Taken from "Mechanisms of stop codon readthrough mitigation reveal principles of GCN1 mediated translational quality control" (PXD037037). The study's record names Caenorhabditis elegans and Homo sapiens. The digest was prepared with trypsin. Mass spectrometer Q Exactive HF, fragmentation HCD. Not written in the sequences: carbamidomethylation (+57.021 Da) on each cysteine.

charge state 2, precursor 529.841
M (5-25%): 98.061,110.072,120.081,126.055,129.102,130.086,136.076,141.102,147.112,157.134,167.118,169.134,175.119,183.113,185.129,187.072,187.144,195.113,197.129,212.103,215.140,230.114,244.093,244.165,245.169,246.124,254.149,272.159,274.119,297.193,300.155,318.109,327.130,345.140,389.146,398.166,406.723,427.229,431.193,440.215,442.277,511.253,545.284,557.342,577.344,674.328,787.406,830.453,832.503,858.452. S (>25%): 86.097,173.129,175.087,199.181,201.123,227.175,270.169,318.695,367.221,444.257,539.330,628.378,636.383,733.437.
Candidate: LLVPPPPVAR
Certainty: very strong, 99%
Molecular formula: C51H87N13O11; Monoisotopic mass: 1057.6648 Da; Explained intensity: 53%; Backbone bonds with an ion: 6 of 9; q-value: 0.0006; Protein: Coatomer subunit alpha (copa-1, Q9N4H7); Residues: 798-807; Order not shown by the fragments: P7-A9
Assignments:
ion	m/z
imm L/I	86.097
PP-CO internal	167.118
VP-CO internal	169.134
y(1)	175.119
PP internal	195.113
VP internal	197.129
a(2)	199.181
b(2)	227.175
y(5)^2	270.169
y(6)^2	318.695
y(7)^2	367.221
y(4)	442.277
y(5)	539.330
y(6)	636.383
y(7)	733.437
y(8)	832.503